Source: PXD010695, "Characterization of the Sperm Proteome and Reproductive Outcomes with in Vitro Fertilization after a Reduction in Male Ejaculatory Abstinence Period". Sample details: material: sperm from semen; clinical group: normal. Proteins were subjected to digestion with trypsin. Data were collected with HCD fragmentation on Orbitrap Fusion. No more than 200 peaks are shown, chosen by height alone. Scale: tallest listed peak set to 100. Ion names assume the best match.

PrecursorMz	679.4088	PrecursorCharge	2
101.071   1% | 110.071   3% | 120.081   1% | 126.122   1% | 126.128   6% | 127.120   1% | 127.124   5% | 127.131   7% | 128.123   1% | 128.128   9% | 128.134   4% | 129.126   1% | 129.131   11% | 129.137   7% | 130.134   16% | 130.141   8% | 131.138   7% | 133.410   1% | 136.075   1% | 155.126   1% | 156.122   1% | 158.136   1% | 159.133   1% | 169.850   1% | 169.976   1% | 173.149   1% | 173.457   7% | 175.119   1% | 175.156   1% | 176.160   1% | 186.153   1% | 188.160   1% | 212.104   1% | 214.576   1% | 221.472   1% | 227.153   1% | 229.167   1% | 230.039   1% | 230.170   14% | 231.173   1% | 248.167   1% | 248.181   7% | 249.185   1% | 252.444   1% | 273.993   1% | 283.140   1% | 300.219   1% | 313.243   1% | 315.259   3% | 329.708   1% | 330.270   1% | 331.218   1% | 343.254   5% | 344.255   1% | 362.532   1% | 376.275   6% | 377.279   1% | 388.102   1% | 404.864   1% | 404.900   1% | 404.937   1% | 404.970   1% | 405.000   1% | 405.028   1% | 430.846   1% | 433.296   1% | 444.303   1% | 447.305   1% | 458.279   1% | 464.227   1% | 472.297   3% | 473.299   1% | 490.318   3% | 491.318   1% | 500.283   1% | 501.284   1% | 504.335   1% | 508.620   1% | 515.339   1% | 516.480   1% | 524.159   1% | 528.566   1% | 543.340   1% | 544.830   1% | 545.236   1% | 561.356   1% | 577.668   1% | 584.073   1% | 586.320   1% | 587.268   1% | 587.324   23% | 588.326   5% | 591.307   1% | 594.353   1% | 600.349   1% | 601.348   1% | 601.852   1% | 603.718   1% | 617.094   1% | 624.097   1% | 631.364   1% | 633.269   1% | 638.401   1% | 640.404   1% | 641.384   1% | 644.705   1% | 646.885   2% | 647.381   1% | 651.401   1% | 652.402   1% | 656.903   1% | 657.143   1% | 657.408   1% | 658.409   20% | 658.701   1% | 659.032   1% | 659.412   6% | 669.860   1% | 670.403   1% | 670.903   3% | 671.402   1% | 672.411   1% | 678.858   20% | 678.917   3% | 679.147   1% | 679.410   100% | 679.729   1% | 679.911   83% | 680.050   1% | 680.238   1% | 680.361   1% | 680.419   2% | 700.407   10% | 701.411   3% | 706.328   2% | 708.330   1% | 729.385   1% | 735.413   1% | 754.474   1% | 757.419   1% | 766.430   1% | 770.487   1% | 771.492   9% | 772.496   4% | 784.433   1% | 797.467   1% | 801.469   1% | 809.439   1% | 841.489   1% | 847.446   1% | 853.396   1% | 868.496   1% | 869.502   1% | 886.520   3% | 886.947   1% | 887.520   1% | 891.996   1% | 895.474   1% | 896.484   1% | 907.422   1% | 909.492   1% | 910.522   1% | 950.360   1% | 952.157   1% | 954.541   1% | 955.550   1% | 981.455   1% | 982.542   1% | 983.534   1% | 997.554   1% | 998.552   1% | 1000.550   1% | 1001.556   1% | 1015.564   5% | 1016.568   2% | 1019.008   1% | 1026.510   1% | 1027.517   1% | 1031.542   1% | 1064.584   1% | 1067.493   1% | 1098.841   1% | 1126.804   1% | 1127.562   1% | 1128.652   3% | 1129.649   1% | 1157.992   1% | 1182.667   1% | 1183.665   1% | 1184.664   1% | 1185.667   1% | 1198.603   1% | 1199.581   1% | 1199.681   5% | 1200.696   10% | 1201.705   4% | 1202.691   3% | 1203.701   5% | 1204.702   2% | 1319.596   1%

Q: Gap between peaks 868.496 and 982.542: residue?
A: Delta = 114.046; match: asparagine (N) (residue mass 114.043).

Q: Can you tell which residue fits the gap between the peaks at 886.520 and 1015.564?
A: Observed difference: 129.044. Matching residue: glutamate (E). Residue mass: 129.043.

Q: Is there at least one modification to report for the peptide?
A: Yes, the following: a TMT 6/10/11-plex tag on the N-terminus and a TMT 6/10/11-plex tag on K8.

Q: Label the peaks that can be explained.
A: 376.275 y1 | 490.318 y2 | 561.356 y3 | 658.409 y4 | 329.708 y4^2+ | 771.492 y5 | 886.520 y6 | 1015.564 y7 | 343.254 b1 | 472.297 b2 | 587.324 b3 | 700.407 b4 | 797.467 b5 | 868.496 b6 | 982.542 b7 | 641.384 y4-NH3 | 997.554 y7-H2O | 315.259 a1 | 444.303 a2 | 672.411 a4 | 954.541 a7 | 670.403 parent-H2O^2+ | 679.410 parent^2+ | 283.140 internal PAN | 230.170 intact tag | 126.122 reporter | 126.128 reporter | 127.120 reporter | 127.124 reporter | 127.131 reporter | 128.123 reporter | 128.128 reporter | 128.134 reporter | 129.126 reporter | 129.131 reporter | 129.137 reporter | 130.134 reporter | 130.141 reporter | 131.138 reporter | 231.173 intact tag iso1 | 344.255 b1 iso1 | 377.279 y1 iso1 | 473.299 b2 iso1 | 491.318 y2 iso1 | 588.326 b3 iso1 | 659.412 y4 iso1 | 679.911 parent^2+ iso1 | 701.411 b4 iso1 | 772.496 y5 iso1 | 869.502 b6 iso1 | 887.520 y6 iso1 | 955.550 a7 iso1 | 998.552 y7-H2O iso1 | 1016.568 y7 iso1

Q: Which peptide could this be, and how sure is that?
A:
  (tmt)-IEDIPANK(tmt)	0.99

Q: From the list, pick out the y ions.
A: y1, y2, y3, y4, y5, y6 and y7.

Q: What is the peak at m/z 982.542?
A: What appears at m/z 982.542 is b7, namely the first 7 residues (IEDIPAN), charge 1+.

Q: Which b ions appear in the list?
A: b1, b2, b3, b4, b5, b6 and b7.